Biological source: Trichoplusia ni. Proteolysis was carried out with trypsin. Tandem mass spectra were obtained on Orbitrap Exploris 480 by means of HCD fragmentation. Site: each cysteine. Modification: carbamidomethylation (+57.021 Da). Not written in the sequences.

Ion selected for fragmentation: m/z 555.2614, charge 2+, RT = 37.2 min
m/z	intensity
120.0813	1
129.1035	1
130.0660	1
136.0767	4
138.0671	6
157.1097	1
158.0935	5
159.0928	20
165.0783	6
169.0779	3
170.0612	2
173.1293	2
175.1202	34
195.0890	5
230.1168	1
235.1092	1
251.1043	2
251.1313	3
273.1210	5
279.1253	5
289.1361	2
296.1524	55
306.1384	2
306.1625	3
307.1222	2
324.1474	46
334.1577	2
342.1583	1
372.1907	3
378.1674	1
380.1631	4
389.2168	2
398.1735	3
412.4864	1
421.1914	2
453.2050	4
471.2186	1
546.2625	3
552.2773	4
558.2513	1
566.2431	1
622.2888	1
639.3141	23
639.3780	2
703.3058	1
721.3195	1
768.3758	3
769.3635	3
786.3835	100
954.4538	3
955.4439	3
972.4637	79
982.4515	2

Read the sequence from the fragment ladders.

For the precursor at m/z 555.2614 in charge state 2+, the neutral mass is 1108.508 Da.

Series: y; read from: C-terminus; start: water plus a proton (19.018):
y1 175.1202: +156.1024 = R
y3 389.2168: +214.0966 = possibly D + V (order not shown)
y4 552.2773: +163.0605 = Y
y5 639.3141: +87.0368 = S
y6 786.3835: +147.0694 = F
y7 972.4637: +186.0802 = W
Step from the last y ion to MH+: 137.05 = H

b series from the N-terminal end, starting value H+ (1.007):
b2 324.1474: +323.1401 = possibly H + W (order not shown)
b3 471.2186: +147.0712 = F
b4 558.2513: +87.0327 = S
b5 721.3195: +163.0682 = Y
From the final b ion to the whole peptide (MH+ minus water): 370.19 = an unread stretch

Reading, N- to C-terminus: HWFSY[214.0966 Da]R (unresolved stretches are given as masses).

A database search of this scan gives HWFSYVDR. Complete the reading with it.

214.0966: VD, 214.095 by calculation
Peptide mass: 1108.509 Da (calculated).

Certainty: 99%
Fragment ions: 175.1202: y1 +R; 389.2168: y3 +VD; 552.2773: y4 +Y; 639.3141: y5 +S; 786.3835: y6 +F; 972.4637: y7 +W; 324.1474: b2 +HW; 471.2186: b3 +F; 558.2513: b4 +S; 721.3195: b5 +Y; 157.1097: y1-H2O; 158.0935: y1-NH3; 273.1210: y2-NH3; 372.1907: y3-NH3; 622.2888: y5-NH3; 768.3758: y6-H2O; 769.3635: y6-NH3; 954.4538: y7-H2O; 955.4439: y7-NH3; 306.1384: b2-H2O; 453.2050: b3-H2O; 703.3058: b5-H2O; 296.1524: a2; 546.2625: prec-H2O²⁺; 235.1092: int(FS); 251.1043: int(SY); 306.1625: int(WF-CO); 334.1577: int(WF); 378.1674: int(YVD); 380.1631: int(FSY-H2O); 398.1735: int(FSY); 421.1914: int(WFS); 120.0813: imm. F; 136.0767: imm. Y; 159.0928: imm. W